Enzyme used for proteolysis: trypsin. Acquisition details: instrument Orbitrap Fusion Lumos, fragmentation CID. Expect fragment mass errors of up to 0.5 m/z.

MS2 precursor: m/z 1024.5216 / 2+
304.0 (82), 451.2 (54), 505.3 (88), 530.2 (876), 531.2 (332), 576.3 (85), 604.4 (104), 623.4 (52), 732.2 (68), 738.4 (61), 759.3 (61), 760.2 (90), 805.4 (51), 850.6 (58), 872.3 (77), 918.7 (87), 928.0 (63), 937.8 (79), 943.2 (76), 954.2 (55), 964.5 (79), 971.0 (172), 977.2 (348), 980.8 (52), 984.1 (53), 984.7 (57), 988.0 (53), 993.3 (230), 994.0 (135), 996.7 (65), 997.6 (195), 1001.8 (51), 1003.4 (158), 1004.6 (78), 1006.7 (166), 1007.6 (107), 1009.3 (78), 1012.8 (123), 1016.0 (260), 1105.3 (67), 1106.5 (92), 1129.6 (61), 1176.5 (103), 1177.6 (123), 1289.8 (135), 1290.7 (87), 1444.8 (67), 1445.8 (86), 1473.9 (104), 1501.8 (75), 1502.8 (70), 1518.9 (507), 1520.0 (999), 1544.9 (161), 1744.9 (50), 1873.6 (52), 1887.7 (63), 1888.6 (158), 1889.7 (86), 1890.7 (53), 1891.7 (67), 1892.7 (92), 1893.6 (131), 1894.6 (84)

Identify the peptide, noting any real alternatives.
[+304.2071]-SIVSNNWALGGDPEER (prob. 0.99)

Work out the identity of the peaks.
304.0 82 y2
451.2 54 ?
505.3 88 b2
530.2 876 y4
531.2 332 y4 iso1
576.3 85 a3
604.4 104 b3
623.4 52 ?
732.2 68 ?
738.4 61 ?
759.3 61 y7
760.2 90 ?
805.4 51 b5
850.6 58 ?
872.3 77 y8
918.7 87 ?
928.0 63 ?
937.8 79 ?
943.2 76 ?
954.2 55 ?
964.5 79 ?
971.0 172 ?
977.2 348 ?
980.8 52 ?
984.1 53 ?
984.7 57 ?
988.0 53 ?
993.3 230 ?
994.0 135 ?
996.7 65 ?
997.6 195 ?
1001.8 51 ?
1003.4 158 ?
1004.6 78 ?
1006.7 166 ?
1007.6 107 ?
1009.3 78 ?
1012.8 123 ?
1016.0 260 ?
1105.3 67 ?
1106.5 92 ?
1129.6 61 y10
1176.5 103 b8
1177.6 123 ?
1289.8 135 b9
1290.7 87 b9 iso1
1444.8 67 y13
1445.8 86 ?
1473.9 104 ?
1501.8 75 b12-NH3
1502.8 70 b12-NH3 iso1
1518.9 507 b12
1520.0 999 ?
1544.9 161 ?
1744.9 50 b14
1873.6 52 ?
1887.7 63 ?
1888.6 158 ?
1889.7 86 ?
1890.7 53 ?
1891.7 67 ?
1892.7 92 ?
1893.6 131 ?
1894.6 84 ?